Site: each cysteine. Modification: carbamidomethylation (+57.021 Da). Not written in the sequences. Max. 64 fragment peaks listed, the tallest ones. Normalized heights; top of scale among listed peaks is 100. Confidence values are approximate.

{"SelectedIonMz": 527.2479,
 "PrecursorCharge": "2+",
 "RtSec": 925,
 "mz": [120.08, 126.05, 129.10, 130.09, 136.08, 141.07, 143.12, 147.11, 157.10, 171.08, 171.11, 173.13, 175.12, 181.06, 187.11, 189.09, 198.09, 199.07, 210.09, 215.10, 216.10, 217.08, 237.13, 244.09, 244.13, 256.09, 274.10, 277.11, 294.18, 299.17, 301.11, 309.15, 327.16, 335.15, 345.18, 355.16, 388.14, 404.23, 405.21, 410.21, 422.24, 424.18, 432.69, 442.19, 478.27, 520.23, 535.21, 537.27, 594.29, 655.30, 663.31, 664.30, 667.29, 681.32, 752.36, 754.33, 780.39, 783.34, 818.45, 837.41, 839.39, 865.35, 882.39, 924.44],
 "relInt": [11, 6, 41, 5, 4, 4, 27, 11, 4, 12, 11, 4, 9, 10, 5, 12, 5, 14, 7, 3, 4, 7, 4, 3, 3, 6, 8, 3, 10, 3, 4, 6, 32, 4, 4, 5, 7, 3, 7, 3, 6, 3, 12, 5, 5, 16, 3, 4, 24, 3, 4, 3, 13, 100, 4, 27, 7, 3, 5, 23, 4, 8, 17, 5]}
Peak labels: 147.11 (y1), 294.18 (y2), 422.24 (y3), 537.27 (y4), 594.29 (y5), 681.32 (y6), 780.39 (y7), 837.41 (y8), 924.44 (y9), 217.08 (b2), 274.10 (b3), 129.10 (y1-H2O), 130.09 (y1-NH3), 405.21 (y3-NH3), 663.31 (y6-H2O), 664.30 (y6-NH3), 410.21 (y8-H2O++), 199.07 (b2-H2O), 256.09 (b3-H2O), 355.16 (b4-H2O), 442.19 (b5-H2O), 189.09 (a2), 157.10 (internal GV), 187.11 (internal VS), 216.10 (internal DQ-CO), 244.09 (internal DQ), 244.13 (internal SGV), 301.11 (internal GDQ), 120.08 (imm. F)
Peptide: ESGVSGDQFK
Estimated confidence: confident, 99%
Monoisotopic mass: 1052.4775 Da
Precursor mass error: +3.6 ppm
Share of listed intensity explained: 54%
Cleavages seen: 9 of 9
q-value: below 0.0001
Stretches of unproven order: none

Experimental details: The sample was obtained from Caenorhabditis elegans. Sample conditions: material: embryos; treatment: heat stress (26 °C); extract: GFP-Trap immunoprecipitation. Digestion protease: trypsin. Acquired on Orbitrap Exploris 480 with HCD.